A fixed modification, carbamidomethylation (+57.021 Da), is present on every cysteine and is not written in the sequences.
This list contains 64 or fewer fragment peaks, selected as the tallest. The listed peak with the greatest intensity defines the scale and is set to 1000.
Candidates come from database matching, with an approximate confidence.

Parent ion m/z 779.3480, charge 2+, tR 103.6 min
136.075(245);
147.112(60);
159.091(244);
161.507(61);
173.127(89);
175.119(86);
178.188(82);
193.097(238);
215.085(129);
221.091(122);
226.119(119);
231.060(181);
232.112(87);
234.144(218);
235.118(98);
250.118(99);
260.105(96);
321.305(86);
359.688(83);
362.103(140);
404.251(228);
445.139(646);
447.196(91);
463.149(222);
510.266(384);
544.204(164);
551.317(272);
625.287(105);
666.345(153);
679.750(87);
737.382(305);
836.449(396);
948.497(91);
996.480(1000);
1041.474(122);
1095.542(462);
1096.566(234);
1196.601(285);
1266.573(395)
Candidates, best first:
1. DDMTVCVADFGLSK [0.99]
Chemical formula: C65H104N16O24S2
Calculated mass: 1556.6851 Da
Explained intensity: 60%
Protein's organism: Homo sapiens
Residues whose order the peaks leave open: G11-L12
Peak labels: [(147.11, "y1"), (234.14, "y2"), (404.25, "y4"), (551.32, "y5"), (666.35, "y6"), (737.38, "y7"), (836.45, "y8"), (996.48, "y9"), (1095.54, "y10"), (1196.60, "y11"), (231.06, "b2"), (362.10, "b3"), (463.15, "b4"), (445.14, "b4-H2O"), (544.20, "b5-H2O"), (232.11, "VC-CO internal"), (260.11, "VC internal")]

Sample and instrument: The origin of the sample is Homo sapiens. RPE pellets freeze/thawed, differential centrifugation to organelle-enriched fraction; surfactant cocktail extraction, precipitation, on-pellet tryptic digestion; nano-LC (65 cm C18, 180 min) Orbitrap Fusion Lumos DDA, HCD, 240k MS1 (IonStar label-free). Experimental condition: material: retinal pigment epithelium, organelle-enriched fraction; clinical group: early AMD (Minnesota Grading System stage 2). Proteins were subjected to digestion with trypsin. Spectra from Orbitrap Fusion Lumos.